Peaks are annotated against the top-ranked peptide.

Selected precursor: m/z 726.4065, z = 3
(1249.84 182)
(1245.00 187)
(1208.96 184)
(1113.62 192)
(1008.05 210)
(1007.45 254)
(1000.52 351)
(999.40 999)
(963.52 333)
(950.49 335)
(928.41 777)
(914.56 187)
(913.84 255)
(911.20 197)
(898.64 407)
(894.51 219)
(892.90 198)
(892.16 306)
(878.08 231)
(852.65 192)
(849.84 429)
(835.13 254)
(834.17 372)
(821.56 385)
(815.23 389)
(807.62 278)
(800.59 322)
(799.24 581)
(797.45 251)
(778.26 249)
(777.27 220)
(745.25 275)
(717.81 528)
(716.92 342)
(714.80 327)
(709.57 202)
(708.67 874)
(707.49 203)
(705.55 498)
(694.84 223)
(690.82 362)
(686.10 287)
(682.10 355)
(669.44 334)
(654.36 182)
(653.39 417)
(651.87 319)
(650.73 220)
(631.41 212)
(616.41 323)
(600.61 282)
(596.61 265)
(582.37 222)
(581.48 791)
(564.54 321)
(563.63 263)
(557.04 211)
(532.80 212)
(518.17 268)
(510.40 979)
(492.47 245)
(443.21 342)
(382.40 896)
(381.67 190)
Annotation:
* 382.40 = y3 +TQK[+6.0201]
* 510.40 = y4 +Q
* 581.48 = y5 +A
* 807.62 = y7 +LL
* 532.80 = y9^2 +QE
* 1249.84 = y12 +AGG
* 682.10 = y13^2 +I
* 717.81 = y14^2 +A
* 518.17 = b5
* 631.41 = b6 +I
* 815.23 = b8 +LA
* 928.41 = b9 +I
* 999.40 = b10 +A
* 1113.62 = b12 +GG
* 686.10 = b14^2 +QE
* 799.24 = b16^2 +LL
* 898.64 = b18^2 +AQ
* 797.45 = b8-H2O
* 582.37 = y5 13C
* 1000.52 = b10 13C
Hits: {"M[+15.9949]ADAIILAIAGGQELLAQTQK[+6.0201]": "99%"}
Modified residues: oxidation on M1 and a heavy SILAC label on K21; Theoretical neutral mass: 2176.1869 Da; Error: +4.9 ppm; Explained intensity: 42%; Cleavages seen: 11 of 20; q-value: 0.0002; Protein match: Protein transport protein Sec31A (Sec31a, Q3UPL0); Protein positions: 594-614; Species: Mus musculus; Measured neutral mass: 2176.198 Da

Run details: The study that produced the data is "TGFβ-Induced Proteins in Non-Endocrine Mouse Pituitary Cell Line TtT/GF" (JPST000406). The sample derives from Mus musculus. Experimental condition: strain: TtT/GF; material: cultured cells; silac mix: vehicle (light) and TGFβ (heavy); fraction: fraction 3. Enzymatic digestion was performed using trypsin. Tandem mass spectra were obtained on LTQ Orbitrap. Expect fragment mass errors of up to 0.5 m/z.